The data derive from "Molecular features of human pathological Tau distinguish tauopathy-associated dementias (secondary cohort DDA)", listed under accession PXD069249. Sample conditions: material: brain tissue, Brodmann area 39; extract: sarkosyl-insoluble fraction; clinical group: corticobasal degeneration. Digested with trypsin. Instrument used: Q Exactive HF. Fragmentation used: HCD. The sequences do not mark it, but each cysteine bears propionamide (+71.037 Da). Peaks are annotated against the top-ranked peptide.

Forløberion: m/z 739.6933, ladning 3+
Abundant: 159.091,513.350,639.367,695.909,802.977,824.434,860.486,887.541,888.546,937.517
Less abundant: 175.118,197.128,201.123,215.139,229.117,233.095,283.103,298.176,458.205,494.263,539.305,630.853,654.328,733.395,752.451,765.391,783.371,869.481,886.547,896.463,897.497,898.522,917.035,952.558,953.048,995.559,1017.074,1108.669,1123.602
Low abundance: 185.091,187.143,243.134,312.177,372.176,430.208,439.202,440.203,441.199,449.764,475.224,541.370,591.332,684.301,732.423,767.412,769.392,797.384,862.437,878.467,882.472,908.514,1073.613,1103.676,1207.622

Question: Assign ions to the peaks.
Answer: y1 (175.118), y2 (312.177), y4 (539.305), y5 (654.328), y6 (767.412), y7 (824.434), y8 (937.517), y9 (1123.602), b5 (475.224), b5-17 (458.205), immonium W (159.091)

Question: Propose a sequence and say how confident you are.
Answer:
* VGFGNVEDEFWLGLDNIHR, probability 0.99

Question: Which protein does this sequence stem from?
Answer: Tenascin-R (TNR, Q92752), residues 1199 to 1217.

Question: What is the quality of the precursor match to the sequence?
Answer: Error in ppm: -3.2 (calculated m/z 739.6956).